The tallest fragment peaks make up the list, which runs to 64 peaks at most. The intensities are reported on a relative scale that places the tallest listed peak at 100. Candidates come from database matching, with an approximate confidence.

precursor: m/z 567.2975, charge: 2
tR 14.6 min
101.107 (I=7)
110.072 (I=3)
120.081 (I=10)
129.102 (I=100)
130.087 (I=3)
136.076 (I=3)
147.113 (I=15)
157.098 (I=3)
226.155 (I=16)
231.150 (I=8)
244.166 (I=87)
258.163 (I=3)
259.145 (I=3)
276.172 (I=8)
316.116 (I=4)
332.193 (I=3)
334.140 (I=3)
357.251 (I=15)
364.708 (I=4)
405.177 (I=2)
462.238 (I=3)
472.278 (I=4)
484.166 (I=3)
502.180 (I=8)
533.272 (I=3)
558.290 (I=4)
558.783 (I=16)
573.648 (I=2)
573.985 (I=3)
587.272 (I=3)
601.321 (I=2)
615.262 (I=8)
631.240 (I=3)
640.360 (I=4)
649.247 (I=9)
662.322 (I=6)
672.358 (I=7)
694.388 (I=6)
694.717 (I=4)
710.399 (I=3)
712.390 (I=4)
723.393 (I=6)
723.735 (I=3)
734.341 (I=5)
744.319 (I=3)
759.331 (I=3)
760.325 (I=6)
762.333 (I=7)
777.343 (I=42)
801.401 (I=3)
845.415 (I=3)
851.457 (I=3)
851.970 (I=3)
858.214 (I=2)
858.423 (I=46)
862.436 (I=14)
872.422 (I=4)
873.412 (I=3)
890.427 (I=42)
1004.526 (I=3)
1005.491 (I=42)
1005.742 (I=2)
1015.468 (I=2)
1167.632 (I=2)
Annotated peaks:
101.107,a1
120.081,Imm-F
129.102,y1-H2O
130.087,y1-NH3
147.113,y1
226.155,y2-H2O
244.166,y2
258.163,b2-H2O
259.145,b2-NH3
276.172,b2
316.116,int(AED)
334.140,int(FGE)
357.251,y3
405.177,int(FGEA)
462.238,b4
472.278,y4
533.272,b5
558.290,precursor-H2O^2
558.783,precursor-NH3^2
601.321,y5
662.322,b6
672.358,y6
759.331,b7-H2O
777.343,b7
801.401,y7
858.423,y8
862.436,a8
872.422,b8-H2O
890.427,b8
1005.491,y9
Sequence: KFGEAEDIPK
Match confidence: 99%
Also possible: nothing close
PTMs: none; Elemental formula: C51H80N12O17; Calculated mass: 1132.5764 Da; Matched intensity: 79%; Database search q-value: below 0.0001; Protein match: Ferredoxin (MMP1358, Q6LXJ2); Precursor neutral mass: 1132.580 Da; Stretches of unproven order: none

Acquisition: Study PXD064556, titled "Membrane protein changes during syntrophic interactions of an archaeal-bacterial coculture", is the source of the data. The study's record names Nitratidesulfovibrio vulgaris str. Hildenborough and Methanococcus maripaludis S2. Conditions of this sample: treatment: monoculture; material: whole cells; medium: CCMA medium, anaerobic, 37 °C; time: stationary phase. Digestion was done with trypsin. These are HCD spectra acquired on Orbitrap Exploris 480.